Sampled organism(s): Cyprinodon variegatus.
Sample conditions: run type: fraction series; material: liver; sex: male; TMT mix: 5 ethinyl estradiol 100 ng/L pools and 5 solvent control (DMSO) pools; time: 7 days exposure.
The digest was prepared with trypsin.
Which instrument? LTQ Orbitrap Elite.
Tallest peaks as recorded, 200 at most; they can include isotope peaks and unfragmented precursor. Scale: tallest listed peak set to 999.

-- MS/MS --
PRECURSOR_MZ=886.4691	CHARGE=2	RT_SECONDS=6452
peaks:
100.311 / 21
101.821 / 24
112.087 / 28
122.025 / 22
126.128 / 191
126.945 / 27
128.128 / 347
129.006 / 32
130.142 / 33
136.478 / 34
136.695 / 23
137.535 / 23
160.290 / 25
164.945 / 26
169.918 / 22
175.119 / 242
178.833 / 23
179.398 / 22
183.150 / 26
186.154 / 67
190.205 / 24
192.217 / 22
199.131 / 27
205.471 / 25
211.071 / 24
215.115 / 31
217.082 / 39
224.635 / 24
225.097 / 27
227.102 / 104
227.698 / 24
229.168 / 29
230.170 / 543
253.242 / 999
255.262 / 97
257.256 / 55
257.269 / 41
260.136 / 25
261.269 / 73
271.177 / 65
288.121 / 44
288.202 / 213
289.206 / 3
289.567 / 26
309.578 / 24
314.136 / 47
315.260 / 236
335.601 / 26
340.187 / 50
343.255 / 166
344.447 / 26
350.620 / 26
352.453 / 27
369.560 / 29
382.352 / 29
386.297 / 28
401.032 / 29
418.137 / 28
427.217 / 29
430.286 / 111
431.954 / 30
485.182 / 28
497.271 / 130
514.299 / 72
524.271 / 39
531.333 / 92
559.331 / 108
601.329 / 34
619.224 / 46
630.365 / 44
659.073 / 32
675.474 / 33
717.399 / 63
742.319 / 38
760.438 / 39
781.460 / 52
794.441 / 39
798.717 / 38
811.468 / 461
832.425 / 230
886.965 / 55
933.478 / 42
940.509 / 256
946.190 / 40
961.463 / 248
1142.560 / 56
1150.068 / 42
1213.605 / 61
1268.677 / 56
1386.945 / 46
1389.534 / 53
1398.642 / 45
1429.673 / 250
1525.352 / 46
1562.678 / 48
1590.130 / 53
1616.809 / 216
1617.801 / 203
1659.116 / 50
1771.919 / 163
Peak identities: 175.119 [y1]; 288.202 [y2]; 514.299 [y4]; 601.329 [y5]; 811.468 [y7]; 940.509 [y8]; 1142.560 [y10]; 1213.605 [y11]; 1429.673 [y13]; 343.255 [b1]; 430.286 [b2]; 559.331 [b3]; 630.365 [b4]; 717.399 [b5]; 832.425 [b6]; 961.463 [b7]; 271.177 [y2-NH3]; 497.271 [y4-NH3]; 794.441 [y7-NH3]; 315.260 [a1]; 531.333 [a3]; 933.478 [a7]; 1771.919 [p]; 217.082 [int SE]; 227.102 [int EP]; 288.121 [int SEA]; 314.136 [int SPE]; 340.187 [int EPL]; 427.217 [int EPLS]; 524.271 [int PLSPE]; 112.087 [imm R-NH3]; 230.170 [cleaved tag]; 126.128 [reporter]; 128.128 [reporter]; 130.142 [reporter]; 289.206 [y2 iso1]
Suggested sequence: [TMT6plex]-ISEASDEPLSPELR
Est. probability: 99%
Theoretical neutral mass: 1770.9202 Da
Mass error: +1.9 ppm
Explained intensity: 58%
Bond coverage: 11 of 13
From protein: Long-chain-fatty-acid--CoA ligase (A0A3Q2E8G2)
Location: 221-234
Organism: Cyprinodon variegatus
Precursor neutral mass: 1770.924 Da